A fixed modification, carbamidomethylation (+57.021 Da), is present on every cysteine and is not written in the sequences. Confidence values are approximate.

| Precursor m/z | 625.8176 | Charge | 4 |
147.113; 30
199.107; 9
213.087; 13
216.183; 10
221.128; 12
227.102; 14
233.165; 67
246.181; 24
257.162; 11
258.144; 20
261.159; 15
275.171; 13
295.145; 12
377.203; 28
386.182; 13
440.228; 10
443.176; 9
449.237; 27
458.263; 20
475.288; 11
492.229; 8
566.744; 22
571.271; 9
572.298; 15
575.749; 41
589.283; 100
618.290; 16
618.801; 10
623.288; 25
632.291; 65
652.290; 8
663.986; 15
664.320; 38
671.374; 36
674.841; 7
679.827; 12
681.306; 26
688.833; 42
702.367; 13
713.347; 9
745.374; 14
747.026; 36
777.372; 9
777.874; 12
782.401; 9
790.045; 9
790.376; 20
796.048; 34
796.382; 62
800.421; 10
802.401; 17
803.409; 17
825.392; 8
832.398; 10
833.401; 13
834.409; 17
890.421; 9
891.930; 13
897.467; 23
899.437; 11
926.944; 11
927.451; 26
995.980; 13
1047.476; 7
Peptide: EFDHIQHNELLLNPEVNPDVK, 99%
Mods: none
Formula: C111H170N30O36
Explained intensity: 35%
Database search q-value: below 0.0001
Protein: Nesprin-2 (SYNE2, F1MF78)
Protein positions: 2964-2984
Species: Bos taurus
Peak labels: 147.11 y1, 246.18 y2, 440.23 y8-18^2, 449.24 y8^2, 458.26 y4, 566.74 b9-18^2, 572.30 y5, 575.75 b9^2, 623.29 b10-18^2, 632.29 b10^2, 652.29 PEVNPD internal, 671.37 y6, 679.83 b11-18^2, 688.83 b11^2, 745.37 b12^2, 782.40 y7-18, 800.42 y7, 802.40 b13^2, 897.47 y8

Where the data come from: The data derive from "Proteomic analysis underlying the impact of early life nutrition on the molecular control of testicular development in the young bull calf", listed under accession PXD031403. Organism of origin: Bos taurus. Sample details: material: testes parenchyma. The digestion used trypsin. Mass spectrometer: Q Exactive. Fragmentation method: HCD.